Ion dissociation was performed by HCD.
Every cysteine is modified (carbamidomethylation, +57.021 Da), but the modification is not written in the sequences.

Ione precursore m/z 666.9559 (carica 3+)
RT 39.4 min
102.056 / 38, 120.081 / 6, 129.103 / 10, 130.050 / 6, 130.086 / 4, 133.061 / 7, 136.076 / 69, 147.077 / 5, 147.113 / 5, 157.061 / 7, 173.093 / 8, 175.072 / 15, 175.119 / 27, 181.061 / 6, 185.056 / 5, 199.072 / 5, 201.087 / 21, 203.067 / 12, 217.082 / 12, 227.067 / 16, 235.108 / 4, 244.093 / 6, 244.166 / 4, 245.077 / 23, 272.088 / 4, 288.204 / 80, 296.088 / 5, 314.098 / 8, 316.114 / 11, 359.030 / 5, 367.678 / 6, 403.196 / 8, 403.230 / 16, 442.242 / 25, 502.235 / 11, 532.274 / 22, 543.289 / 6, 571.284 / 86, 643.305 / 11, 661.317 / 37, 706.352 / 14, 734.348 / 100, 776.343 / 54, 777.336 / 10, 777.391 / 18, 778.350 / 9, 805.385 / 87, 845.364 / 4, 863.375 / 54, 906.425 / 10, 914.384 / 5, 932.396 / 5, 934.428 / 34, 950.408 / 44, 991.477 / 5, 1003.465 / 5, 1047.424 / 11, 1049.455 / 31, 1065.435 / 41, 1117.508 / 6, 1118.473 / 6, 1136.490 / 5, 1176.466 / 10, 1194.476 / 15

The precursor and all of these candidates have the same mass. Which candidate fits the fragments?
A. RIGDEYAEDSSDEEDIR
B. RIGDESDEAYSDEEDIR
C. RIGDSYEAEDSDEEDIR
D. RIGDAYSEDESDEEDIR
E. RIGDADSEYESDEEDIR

The answer is A. Tally of matched b and y ions: 19 for A, 10 for B, 9 for C, 9 for D and 9 for E.

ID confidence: 99%
Fragment ions: 102.056: immonium E; 136.076: immonium Y; 147.077: internal SS-CO; 157.061: internal SS-H2O; 173.093: internal AE-CO; 175.072: internal SS; 175.119: y1; 185.056: internal DS-H2O; 201.087: internal AE; 203.067: internal DS; 217.082: internal DE-CO; 227.067: internal DE-H2O; 235.108: internal YA; 245.077: internal DE; 288.204: y2; 316.114: internal AED; 367.678: b6 2+; 403.196: b7 2+; 403.230: y3; 442.242: b4; 532.274: y4; 543.289: a5; 571.284: b5; 643.305: y5-H2O; 661.317: y5; 706.352: a6; 734.348: b6; 776.343: y6; 777.391: a7; 805.385: b7; 845.364: y7-H2O; 863.375: y7; 932.396: y8-H2O; 934.428: b8; 950.408: y8; 1047.424: y9-H2O; 1049.455: b9; 1065.435: y9; 1118.473: b10-H2O; 1136.490: b10; 1176.466: y10-H2O; 1194.476: y10